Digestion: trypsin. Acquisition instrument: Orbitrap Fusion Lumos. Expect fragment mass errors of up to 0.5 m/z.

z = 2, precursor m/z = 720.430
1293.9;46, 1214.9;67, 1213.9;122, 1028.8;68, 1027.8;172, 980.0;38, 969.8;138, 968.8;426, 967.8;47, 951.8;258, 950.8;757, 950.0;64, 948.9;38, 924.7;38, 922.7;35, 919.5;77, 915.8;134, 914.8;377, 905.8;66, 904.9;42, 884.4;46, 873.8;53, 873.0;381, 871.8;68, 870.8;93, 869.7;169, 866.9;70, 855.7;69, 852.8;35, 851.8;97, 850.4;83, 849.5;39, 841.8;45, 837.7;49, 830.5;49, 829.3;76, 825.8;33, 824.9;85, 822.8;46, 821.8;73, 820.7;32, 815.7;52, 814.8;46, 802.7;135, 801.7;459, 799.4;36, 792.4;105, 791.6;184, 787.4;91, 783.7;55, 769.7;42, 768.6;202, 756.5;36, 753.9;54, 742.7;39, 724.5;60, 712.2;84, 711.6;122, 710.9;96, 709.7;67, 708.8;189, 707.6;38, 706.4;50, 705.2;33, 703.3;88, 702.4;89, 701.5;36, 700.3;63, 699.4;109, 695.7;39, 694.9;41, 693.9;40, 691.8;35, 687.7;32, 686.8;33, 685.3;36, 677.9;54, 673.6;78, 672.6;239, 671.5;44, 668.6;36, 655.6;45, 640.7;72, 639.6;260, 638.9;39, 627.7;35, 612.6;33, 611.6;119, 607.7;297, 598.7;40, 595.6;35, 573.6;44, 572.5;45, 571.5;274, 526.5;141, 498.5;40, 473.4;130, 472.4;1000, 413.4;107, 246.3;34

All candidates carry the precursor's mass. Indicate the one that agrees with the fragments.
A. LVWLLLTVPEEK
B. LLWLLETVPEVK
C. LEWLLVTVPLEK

Answer: B (LLWLLETVPEVK). Matched b and y ion counts: 3 for A, 16 for B and 4 for C.

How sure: 99%
Fragment ions: y(2) (246.3), y(4) (472.4), y(5) (571.5), y(6) (672.6), y(7) (801.7), y(8) (914.8), y(9) (1027.8), y(10) (1213.9), y(10)^2 (607.7), b(3) (413.4), b(4) (526.5), b(5) (639.6), b(6) (768.6), b(7) (869.7), b(8) (968.8), b(11) (1293.9), b(8)-H2O (950.8), a(4) (498.5), a(5) (611.6), prec-H2O^2 (711.6), y(4) 13C (473.4), y(5) 13C (572.5), b(5) 13C (640.7), y(6) 13C (673.6), b(6) 13C (769.7), y(7) 13C (802.7), b(7) 13C (870.8), y(8) 13C (915.8), b(8)-H2O 13C (951.8), b(8) 13C (969.8), y(9) 13C (1028.8), y(10) 13C (1214.9)